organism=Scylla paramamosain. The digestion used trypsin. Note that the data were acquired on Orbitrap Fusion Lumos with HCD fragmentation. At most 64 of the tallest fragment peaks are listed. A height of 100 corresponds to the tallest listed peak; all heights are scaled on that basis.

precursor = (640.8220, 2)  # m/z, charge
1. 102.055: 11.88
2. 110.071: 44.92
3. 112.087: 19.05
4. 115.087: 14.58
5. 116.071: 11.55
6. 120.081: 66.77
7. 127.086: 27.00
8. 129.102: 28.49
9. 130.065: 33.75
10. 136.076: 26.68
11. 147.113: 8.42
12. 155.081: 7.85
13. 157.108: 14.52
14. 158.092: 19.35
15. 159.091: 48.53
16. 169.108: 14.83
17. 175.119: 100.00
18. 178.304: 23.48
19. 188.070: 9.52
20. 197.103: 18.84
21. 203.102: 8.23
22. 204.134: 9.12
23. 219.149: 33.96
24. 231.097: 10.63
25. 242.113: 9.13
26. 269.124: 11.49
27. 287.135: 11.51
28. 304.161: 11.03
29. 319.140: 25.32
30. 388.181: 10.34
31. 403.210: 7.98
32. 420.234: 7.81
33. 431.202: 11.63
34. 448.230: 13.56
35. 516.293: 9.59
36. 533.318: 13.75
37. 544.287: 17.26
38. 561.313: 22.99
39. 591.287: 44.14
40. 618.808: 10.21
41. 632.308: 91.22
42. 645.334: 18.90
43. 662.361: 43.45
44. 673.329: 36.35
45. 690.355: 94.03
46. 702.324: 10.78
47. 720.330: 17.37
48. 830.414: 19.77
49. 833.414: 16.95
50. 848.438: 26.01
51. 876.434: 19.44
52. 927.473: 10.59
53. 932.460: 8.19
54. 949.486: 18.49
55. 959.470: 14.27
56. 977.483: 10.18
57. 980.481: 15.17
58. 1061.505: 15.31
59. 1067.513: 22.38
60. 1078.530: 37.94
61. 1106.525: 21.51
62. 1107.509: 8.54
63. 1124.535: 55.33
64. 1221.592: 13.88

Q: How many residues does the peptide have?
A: 10 amino acid residues.

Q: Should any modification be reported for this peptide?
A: No, none.

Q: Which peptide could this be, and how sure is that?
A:
1) RGSFLEWTER 99%

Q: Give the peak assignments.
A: 175.119 is y1 +R; 304.161 is y2 +E; 591.287 is y4 +WT; 720.330 is y5 +E; 833.414 is y6 +L; 980.481 is y7 +F; 1067.513 is y8 +S; 1124.535 is y9 +G; 448.230 is b4; 561.313 is b5 +L; 690.355 is b6 +E; 876.434 is b7 +W; 977.483 is b8 +T; 1106.525 is b9 +E; 157.108 is y1-H2O; 158.092 is y1-NH3; 287.135 is y2-NH3; 388.181 is y3-NH3; 702.324 is y5-H2O; 1107.509 is y9-NH3; 197.103 is b2-NH3; 431.202 is b4-NH3; 544.287 is b5-NH3; 673.329 is b6-NH3; 959.470 is b8-H2O; 420.234 is a4; 533.318 is a5; 662.361 is a6; 848.438 is a7; 949.486 is a8; 1078.530 is a9; 632.308 is precursor-NH3^2+; 203.102 is TE-CO internal; 231.097 is TE internal; 102.055 is Imm-E; 112.087 is Imm-R-NH3; 120.081 is Imm-F; 159.091 is Imm-W

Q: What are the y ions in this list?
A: y1, y2, y4, y5, y6, y7, y8 and y9.

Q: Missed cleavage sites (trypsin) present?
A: 1 left uncut: after R1.